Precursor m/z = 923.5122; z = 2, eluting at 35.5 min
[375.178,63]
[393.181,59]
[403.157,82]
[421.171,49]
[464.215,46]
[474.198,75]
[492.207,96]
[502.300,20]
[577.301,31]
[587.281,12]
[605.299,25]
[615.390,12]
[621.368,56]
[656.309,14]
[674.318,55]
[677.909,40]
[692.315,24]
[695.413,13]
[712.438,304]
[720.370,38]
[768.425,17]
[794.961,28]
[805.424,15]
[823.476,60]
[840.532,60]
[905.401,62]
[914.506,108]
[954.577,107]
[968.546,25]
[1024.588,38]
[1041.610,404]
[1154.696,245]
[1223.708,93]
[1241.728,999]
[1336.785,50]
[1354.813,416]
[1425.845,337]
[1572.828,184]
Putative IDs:
1. EAGYAISLSNKPLLDVR, probability 99%
Monoisotopic mass: 1844.9996 Da
Precursor error: +5.5 ppm
Bond coverage: 13 of 16
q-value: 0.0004
Order not shown by the fragments: E1-A2, L14-D15, V16-R17
Explained peaks: [(393.181, "a4"), (403.157, "b4-H2O"), (421.171, "b4"), (464.215, "a5"), (474.198, "b5-H2O"), (492.207, "b5"), (502.300, "y4"), (577.301, "a6"), (587.281, "b6-H2O"), (605.299, "b6"), (615.390, "y5"), (621.368, "y11 2+"), (674.318, "b7-H2O"), (677.909, "y12 2+"), (695.413, "y6-NH3"), (712.438, "y6"), (794.961, "y14 2+"), (805.424, "b8"), (823.476, "y15 2+"), (840.532, "y7"), (914.506, "precursor-H2O 2+"), (954.577, "y8"), (1024.588, "y9-NH3"), (1041.610, "y9"), (1154.696, "y10"), (1223.708, "y11-H2O"), (1241.728, "y11"), (1336.785, "y12-H2O"), (1354.813, "y12"), (1425.845, "y13"), (1572.828, "b15")]

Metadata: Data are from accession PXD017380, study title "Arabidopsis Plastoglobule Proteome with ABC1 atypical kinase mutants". Sample source (organism): Arabidopsis thaliana. Recorded for this sample: strain: Col-0; time: 2.5 weeks growth; medium: soil, 16 hour photoperiod. Protease: trypsin. Instrument used: Q Exactive.